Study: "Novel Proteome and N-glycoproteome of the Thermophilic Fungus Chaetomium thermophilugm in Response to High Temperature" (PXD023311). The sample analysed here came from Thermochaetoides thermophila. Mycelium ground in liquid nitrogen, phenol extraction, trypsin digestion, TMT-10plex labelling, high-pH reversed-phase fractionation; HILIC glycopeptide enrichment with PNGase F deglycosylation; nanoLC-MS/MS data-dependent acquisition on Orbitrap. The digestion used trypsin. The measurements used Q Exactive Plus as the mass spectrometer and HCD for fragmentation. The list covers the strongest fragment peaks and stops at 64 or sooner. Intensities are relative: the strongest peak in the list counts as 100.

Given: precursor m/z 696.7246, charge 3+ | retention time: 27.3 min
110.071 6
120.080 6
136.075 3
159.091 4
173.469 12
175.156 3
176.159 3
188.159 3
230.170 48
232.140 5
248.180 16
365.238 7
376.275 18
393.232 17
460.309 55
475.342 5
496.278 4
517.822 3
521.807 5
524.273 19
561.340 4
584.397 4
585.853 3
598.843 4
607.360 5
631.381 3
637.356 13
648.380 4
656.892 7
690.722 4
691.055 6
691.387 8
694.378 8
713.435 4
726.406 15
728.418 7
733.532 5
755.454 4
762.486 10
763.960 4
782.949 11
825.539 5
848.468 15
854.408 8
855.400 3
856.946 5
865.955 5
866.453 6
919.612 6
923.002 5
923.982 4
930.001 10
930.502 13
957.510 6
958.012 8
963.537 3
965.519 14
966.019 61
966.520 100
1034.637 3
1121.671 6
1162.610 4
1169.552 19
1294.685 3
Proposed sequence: [TMT6plex]-YMIGC[Carbamidomethyl]ISDWK[TMT6plex]K[TMT6plex]
Confidence: secure
Next best: none
Calculated monoisotopic mass: 2087.1516 Da
Precursor error: +0.2 ppm
Bond coverage: 10 of 10
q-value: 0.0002
Protein match: Methyltransferase-like protein (CTHT_0004390, G0RZV9)
Location: 184-194
Measured neutral mass: 2087.152 Da
Identified fragments: {"136.08": "Imm-Y", "159.09": "Imm-W", "230.17": "whole tag", "365.24": "a1", "376.28": "y1", "393.23": "b1", "460.31": "y3++", "496.28": "a2", "517.82": "y4++", "524.27": "b2", "561.34": "y5++", "637.36": "b3", "690.72": "precursor-H2O+++", "691.06": "precursor-H2O+++ isotope", "691.39": "precursor-H2O+++ 2nd isotope", "694.38": "b4", "726.41": "y8++", "733.53": "y2", "782.95": "y9++", "848.47": "y10++", "854.41": "b5", "856.95": "b10++", "919.61": "y3", "1034.64": "y4", "1121.67": "y5", "1169.55": "b8"}